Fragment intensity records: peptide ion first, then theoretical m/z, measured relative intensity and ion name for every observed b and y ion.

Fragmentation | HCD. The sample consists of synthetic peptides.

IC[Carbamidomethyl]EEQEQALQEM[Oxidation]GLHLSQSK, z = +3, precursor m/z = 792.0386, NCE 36
147.11   239 = y_1
225.12   44 = y_4++
234.14   636 = y_2
274.12   1000 = b_2
350.19   84 = y_6++
362.20   146 = y_3
403.16   357 = b_3
435.25   38 = y_8++
449.24   991 = y_4
508.76   53 = y_9++
532.21   151 = b_4
562.32   545 = y_5
573.28   78 = y_10++
637.31   102 = y_11++
660.27   52 = b_5
693.86   102 = y_12++
699.38   769 = y_6
729.37   91 = y_13++
789.31   66 = b_6
812.46   110 = y_7
869.48   510 = y_8
917.37   37 = b_7
988.40   94 = b_8
1016.52   230 = y_9
1145.56   261 = y_10
1273.62   190 = y_11
1386.70   167 = y_12
1457.74   143 = y_13

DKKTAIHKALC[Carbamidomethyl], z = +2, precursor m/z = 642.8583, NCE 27
179.05   330 = y_1
244.13   173 = b_2
292.13   186 = y_2
363.17   55 = y_3
372.22   150 = b_3
457.25   11 = y_8++
461.78   64 = b_8++
473.27   94 = b_4
491.26   163 = y_4
497.30   149 = b_9++
521.30   377 = y_9++
544.31   73 = b_5
553.84   1000 = b_10++
585.34   731 = y_10++
628.32   323 = y_5
657.39   191 = b_6
741.41   135 = y_6
794.45   112 = b_7
812.44   131 = y_7
913.49   288 = y_8
922.55   85 = b_8
993.58   87 = b_9
1041.59   150 = y_9
1106.67   83 = b_10

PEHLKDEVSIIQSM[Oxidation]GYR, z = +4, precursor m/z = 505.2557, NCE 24
175.12   57 = y_1
227.10   49 = b_2
271.62   61 = y_4++
315.14   183 = y_5++
338.18   31 = y_2
379.17   59 = y_6++
395.20   324 = y_3
435.71   82 = y_7++
463.92   73 = b_12+++
474.74   82 = b_8++
492.93   41 = b_13+++
518.26   423 = b_9++
542.24   213 = y_4
552.29   44 = y_14+++
574.80   1000 = b_10++
585.30   38 = y_10++
629.27   764 = y_5
631.34   332 = b_11++
695.37   50 = b_12++
757.33   335 = y_6
948.48   38 = b_8
1035.51   44 = b_9
1148.59   50 = b_10

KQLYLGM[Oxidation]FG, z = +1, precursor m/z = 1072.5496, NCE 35
223.11   315 = y_2
257.16   386 = b_2
370.14   204 = y_3
370.24   872 = b_3
427.16   169 = y_4
533.31   1000 = b_4
540.25   154 = y_5
646.39   976 = b_5
703.31   87 = y_6
703.41   293 = b_6
816.40   86 = y_7
850.45   133 = b_7
997.52   85 = b_8